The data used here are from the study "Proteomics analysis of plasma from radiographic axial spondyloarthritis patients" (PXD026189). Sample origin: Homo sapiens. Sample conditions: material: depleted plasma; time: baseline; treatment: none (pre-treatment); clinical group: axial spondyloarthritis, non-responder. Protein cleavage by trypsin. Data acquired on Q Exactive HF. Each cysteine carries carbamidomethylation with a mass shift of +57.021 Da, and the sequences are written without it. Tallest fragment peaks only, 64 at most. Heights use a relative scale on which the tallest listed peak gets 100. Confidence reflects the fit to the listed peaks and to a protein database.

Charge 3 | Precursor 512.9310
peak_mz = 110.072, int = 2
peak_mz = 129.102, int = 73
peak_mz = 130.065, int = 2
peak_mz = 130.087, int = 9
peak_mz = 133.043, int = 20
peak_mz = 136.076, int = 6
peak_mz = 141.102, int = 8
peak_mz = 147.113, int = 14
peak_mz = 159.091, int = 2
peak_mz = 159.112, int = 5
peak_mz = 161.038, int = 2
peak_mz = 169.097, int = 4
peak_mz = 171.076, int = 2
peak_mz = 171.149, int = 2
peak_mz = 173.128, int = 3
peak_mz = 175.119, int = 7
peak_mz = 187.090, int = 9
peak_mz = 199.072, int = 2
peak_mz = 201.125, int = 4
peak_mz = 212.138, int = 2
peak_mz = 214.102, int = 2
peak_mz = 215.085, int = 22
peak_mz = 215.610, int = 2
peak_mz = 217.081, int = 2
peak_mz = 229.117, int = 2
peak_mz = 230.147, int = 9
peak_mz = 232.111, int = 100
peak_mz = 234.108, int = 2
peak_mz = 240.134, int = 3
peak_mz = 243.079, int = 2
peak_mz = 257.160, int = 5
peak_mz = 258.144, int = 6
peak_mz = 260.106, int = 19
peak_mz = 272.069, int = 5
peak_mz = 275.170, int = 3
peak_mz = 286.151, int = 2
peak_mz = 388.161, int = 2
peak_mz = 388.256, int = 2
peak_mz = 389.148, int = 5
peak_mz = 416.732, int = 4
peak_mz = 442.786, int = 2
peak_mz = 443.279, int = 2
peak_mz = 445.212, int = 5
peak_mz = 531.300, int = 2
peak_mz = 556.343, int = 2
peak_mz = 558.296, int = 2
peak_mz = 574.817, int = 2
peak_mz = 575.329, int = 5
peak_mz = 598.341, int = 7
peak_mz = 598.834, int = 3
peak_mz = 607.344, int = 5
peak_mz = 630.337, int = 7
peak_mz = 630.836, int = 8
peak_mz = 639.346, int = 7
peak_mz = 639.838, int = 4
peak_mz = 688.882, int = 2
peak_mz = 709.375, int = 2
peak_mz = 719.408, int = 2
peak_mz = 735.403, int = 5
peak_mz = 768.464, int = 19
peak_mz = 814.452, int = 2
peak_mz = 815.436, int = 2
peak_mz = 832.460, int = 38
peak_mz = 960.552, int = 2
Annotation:
y1 +K: 147.113
y2 +Q: 275.170
y3 +I: 388.256
y6 +SLM(ox): 735.403
y7 +P: 832.460
y7^2: 416.732
y8 +K: 960.552
y9^2 +T: 531.300
y10^2 +S: 574.817
y11^2 +Q(deam): 639.346
y12^2 +V: 688.882
b2 +CV: 260.106
b3 +Q(deam): 389.148
b8^2: 445.212
y1-H2O: 129.102
y1-NH3: 130.087
y2-H2O: 257.160
y2-NH3: 258.144
y7-CH4SO: 768.464
y7-H2O: 814.452
y7-NH3: 815.436
y11-CH4SO^2: 607.344
y11-H2O^2: 630.337
y11-NH3^2: 630.836
a1: 133.043
a2: 232.111
int SL-CO: 173.128
int Q(deam)S-H2O: 199.072
int SL: 201.125
int Q(deam)S: 217.081
int VQ(deam): 229.117
int PSLM(ox)I: 558.296
Putative peptide: CVQ(deam)STKPSLM(ox)IQK
ID confidence: 98%
Formula: C64H113N17O22S2
Mass error: +1.6 ppm
From protein: Apolipoprotein B-100 (APOB, P04114)
Protein positions: 513-525
Taxon: Homo sapiens
Measured neutral mass: 1535.771 Da